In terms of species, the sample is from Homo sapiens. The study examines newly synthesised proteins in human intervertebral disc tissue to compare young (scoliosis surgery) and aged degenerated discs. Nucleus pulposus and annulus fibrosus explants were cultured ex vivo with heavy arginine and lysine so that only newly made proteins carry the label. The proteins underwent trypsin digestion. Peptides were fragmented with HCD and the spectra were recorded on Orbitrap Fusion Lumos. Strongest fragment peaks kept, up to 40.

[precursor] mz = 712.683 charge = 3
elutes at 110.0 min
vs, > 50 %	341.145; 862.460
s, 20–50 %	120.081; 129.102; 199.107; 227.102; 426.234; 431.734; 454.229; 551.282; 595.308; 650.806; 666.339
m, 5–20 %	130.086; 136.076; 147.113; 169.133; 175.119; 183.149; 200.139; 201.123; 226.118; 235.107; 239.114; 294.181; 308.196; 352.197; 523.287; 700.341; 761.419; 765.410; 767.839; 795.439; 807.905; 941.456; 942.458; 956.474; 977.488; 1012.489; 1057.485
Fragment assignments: y(1) +R at 175.12, y(5) at 666.34, y(6) +V at 765.41, y(7) +P at 862.46, y(7) 2+ at 431.73, y(8) +D at 977.49, b(2) +TH at 239.11, b(3) +L at 352.20, b(9) at 941.46, b(10) +A at 1012.49, Imm-F at 120.08
Peptide call: THLLTC[Carbamidomethyl]GTGAFDPVC[Carbamidomethyl]AFIR (99%)
Chemical formula: C94H146N26O27S2; Calculated mass: 2135.0292 Da; Cleavages seen: 9 of 18; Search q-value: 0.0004; Organism: Homo sapiens; Precursor neutral mass: 2135.027 Da